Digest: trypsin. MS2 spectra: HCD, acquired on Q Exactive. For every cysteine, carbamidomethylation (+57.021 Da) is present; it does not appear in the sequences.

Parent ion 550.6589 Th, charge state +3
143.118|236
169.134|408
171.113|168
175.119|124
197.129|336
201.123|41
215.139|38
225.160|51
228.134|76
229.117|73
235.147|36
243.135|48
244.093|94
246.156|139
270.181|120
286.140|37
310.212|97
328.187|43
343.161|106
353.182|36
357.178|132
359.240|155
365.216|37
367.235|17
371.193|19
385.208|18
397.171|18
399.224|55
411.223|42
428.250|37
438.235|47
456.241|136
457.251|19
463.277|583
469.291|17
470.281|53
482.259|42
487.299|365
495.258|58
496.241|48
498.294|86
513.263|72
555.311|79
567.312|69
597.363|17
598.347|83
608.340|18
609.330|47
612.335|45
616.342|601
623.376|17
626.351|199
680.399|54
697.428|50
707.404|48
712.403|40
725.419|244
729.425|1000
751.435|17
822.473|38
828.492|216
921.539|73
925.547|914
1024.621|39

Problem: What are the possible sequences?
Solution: GLVQDLVPVLEQIAR
Reliability: 0.99
Other contenders: none

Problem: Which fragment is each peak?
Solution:
729.425	y_6
925.547	y_8
616.342	y_5
463.277	y_8 2+
169.134	int VP-CO
487.299	y_4
197.129	int VP
725.419	b_7
143.118	a_2
828.492	y_7
626.351	b_6
171.113	b_2
359.240	y_3
246.156	y_2
357.178	int QDL
175.119	y_1
270.181	b_3
343.161	int VQD
310.212	int LVP
244.093	int QD
228.134	int VQ
921.539	b_9
229.117	int DL
513.263	b_5
567.312	int PVLEQ
495.258	b_5-H2O
680.399	int PVLEQI
697.428	a_7
496.241	b_5-NH3
707.404	b_7-H2O
243.135	int LE
609.330	b_6-NH3
328.187	int DLV
201.123	int DL-CO
712.403	y_6-NH3
1024.621	y_9
215.139	int LE-CO
822.473	b_8
365.216	y_6 2+
353.182	int LEQ-H2O
371.193	int LEQ
608.340	b_6-H2O
469.291	y_4-H2O

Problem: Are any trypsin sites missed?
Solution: It has none.